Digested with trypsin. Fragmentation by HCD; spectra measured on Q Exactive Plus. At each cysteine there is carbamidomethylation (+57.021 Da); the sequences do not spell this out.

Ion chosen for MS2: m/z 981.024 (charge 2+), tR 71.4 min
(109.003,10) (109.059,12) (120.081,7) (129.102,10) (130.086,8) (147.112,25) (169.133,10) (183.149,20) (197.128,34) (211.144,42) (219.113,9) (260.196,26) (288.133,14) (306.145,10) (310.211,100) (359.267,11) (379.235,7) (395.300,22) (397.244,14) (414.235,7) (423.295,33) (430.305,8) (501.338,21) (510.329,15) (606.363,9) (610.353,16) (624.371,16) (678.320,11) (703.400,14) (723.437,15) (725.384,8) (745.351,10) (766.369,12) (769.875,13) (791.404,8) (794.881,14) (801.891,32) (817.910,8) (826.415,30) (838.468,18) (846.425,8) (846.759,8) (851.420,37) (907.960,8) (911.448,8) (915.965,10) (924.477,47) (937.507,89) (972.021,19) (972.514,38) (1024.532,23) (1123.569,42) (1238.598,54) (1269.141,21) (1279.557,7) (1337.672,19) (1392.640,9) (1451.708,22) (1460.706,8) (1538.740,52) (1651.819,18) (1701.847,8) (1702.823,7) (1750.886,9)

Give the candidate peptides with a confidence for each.
IPVISNVDGEPHSDAAVIK
Estimated probability: 99%

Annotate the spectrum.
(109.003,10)[?] (109.059,12)[?] (120.081,7)[?] (129.102,10)[y(1)-H2O+] (130.086,8)[y(1)-NH3+] (147.112,25)[y(1)+] (169.133,10)[internal-PV-CO] (183.149,20)[a(2)+] (197.128,34)[internal-PV] (211.144,42)[b(2)+] (219.113,9)[?] (260.196,26)[y(2)+] (288.133,14)[?] (306.145,10)[?] (310.211,100)[b(3)+] (359.267,11)[y(3)+] (379.235,7)[?] (395.300,22)[a(4)+] (397.244,14)[internal-PVIS] (414.235,7)[internal-VISN] (423.295,33)[b(4)+] (430.305,8)[y(4)+] (501.338,21)[y(5)+] (510.329,15)[b(5)+] (606.363,9)[b(6)-H2O+] (610.353,16)[internal-PVISNV] (624.371,16)[b(6)+] (678.320,11)[?] (703.400,14)[y(7)+] (723.437,15)[b(7)+] (725.384,8)[?] (745.351,10)[?] (766.369,12)[b(15)++] (769.875,13)[y(15)++] (791.404,8)[?] (794.881,14)[?] (801.891,32)[b(16)++] (817.910,8)[y(16)-NH3++] (826.415,30)[y(16)++] (838.468,18)[b(8)+] (846.425,8)[?] (846.759,8)[?] (851.420,37)[b(17)++] (907.960,8)[b(18)++] (911.448,8)[?] (915.965,10)[y(18)-NH3++] (924.477,47)[y(18)++] (937.507,89)[y(9)+] (972.021,19)[precursor-H2O++] (972.514,38)[precursor-NH3++] (1024.532,23)[b(10)+] (1123.569,42)[y(11)+] (1238.598,54)[y(12)+] (1269.141,21)[?] (1279.557,7)[?] (1337.672,19)[y(13)+] (1392.640,9)[?] (1451.708,22)[y(14)+] (1460.706,8)[b(14)+] (1538.740,52)[y(15)+] (1651.819,18)[y(16)+] (1701.847,8)[b(17)+] (1702.823,7)[?] (1750.886,9)[y(17)+]

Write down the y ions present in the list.
y1, y2, y3, y4, y5, y7, y9, y11, y12, y13, y14, y15, y16, y17 and y18.